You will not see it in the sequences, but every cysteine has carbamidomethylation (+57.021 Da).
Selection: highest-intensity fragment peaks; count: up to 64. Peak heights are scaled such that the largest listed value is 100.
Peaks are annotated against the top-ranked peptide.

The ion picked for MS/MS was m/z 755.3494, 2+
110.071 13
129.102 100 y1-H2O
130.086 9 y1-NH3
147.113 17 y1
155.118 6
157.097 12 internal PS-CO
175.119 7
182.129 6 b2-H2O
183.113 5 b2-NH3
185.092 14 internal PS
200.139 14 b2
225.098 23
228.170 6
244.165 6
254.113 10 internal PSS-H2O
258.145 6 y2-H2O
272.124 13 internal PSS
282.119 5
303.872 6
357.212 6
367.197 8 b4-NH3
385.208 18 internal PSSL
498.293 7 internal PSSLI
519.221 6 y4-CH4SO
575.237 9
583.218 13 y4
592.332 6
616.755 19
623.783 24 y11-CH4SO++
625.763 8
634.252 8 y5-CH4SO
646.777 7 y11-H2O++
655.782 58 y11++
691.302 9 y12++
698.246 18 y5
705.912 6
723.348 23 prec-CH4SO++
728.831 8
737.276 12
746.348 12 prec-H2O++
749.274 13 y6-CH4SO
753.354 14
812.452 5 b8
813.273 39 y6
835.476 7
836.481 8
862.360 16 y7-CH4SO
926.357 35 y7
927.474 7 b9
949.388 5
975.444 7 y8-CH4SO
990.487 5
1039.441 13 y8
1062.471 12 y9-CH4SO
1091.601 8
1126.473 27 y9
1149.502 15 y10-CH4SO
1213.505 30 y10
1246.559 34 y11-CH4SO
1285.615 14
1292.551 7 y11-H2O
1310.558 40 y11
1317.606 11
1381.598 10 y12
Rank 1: KAPSSLIDDCM(ox)EK
Match probability: 0.99
Other contenders: nothing close
Chemical formula: C61H104N16O24S2 | Theoretical neutral mass: 1508.6851 Da | Precursor error: -0.6 ppm | Bond coverage: 10 of 12 | Taxon: Homo sapiens | Residues the ladder does not order: C10-E12

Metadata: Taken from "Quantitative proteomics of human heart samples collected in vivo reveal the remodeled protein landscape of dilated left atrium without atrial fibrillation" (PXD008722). The sample material stems from Homo sapiens. Sample conditions: material: right atrium biopsy; clinical group: mitral valve regurgitation; fraction: 10. Proteolytic enzyme: trypsin. Mass spectrometer Q Exactive, fragmentation HCD.